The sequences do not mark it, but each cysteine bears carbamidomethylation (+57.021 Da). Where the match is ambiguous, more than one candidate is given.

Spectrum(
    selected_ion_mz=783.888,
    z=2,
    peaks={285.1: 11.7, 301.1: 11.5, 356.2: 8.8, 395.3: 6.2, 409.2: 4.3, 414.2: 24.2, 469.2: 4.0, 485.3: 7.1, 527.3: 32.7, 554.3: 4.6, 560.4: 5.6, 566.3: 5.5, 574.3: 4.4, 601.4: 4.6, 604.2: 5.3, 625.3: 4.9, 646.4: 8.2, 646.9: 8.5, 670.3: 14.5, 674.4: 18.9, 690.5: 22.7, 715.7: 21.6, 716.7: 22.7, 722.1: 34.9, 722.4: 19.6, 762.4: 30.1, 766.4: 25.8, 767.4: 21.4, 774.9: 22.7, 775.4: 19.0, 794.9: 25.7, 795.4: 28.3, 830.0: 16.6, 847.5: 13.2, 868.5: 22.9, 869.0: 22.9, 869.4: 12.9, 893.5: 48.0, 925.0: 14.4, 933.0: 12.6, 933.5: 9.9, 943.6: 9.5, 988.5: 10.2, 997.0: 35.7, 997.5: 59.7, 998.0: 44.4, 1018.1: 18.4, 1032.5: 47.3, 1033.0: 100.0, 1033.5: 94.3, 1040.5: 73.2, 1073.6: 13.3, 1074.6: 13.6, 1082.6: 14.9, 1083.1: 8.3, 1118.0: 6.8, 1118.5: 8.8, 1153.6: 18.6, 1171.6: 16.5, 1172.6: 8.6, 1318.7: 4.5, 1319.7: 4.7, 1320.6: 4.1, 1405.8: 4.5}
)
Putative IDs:
* (carb)-EQIIFPEIEYDK 0.40
Precursor neutral mass: 1565.761 Da
Peak identities: 1040.5: y8, 893.5: y7, 527.3: b4, 414.2: b3, 774.9: precursor-H2O 2+, 674.4: b5, 1153.6: y9, 301.1: b2, 646.4: a5, 554.3: y4

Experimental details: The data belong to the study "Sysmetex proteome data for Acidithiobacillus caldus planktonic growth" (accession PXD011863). Sample: Acidithiobacillus caldus. Sample details: material: planktonic cells. The protein sample was treated with trypsin for digestion. The instrument was LTQ Orbitrap Elite. The fragment scans are low resolution (about ±0.5 m/z).